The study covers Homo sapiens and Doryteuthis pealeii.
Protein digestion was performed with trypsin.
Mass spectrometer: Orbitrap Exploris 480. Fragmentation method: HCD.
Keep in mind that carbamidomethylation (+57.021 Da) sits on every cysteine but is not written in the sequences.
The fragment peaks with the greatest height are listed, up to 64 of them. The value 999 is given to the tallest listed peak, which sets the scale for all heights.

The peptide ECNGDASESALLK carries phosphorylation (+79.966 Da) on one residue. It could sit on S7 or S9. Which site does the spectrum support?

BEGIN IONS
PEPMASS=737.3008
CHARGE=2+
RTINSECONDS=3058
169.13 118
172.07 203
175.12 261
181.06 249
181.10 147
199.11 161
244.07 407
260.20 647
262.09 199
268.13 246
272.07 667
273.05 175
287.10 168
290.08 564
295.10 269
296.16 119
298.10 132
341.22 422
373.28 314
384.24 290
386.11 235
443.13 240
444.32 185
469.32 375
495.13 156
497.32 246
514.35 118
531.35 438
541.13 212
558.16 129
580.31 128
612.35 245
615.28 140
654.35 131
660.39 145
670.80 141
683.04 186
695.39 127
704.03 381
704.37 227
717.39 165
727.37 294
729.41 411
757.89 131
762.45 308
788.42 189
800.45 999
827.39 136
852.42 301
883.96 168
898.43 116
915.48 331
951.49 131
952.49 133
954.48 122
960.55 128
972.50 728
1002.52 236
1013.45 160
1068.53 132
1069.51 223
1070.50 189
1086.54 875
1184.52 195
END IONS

The site is S7, and the peptide is written ECNGDAS[+79.9663]ESALLK. Evidence: y5 at 531.35 and y6 at 660.39. Fits S7. Does not fit S9.

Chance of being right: 0.99
Matched peaks: 260.20 [y2], 373.28 [y3], 444.32 [y4], 531.35 [y5], 660.39 [y6], 827.39 [y7], 898.43 [y8], 1013.45 [y9], 1184.52 [y11], 290.08 [b2], 729.41 [y7-98], 800.45 [y8-98], 915.48 [y9-98], 972.50 [y10-98], 1086.54 [y11-98], 272.07 [b2-18], 386.11 [b3-18], 443.13 [b4-18], 558.16 [b5-18], 262.09 [a2], 172.07 [internal-NG], 287.10 [internal-NGD]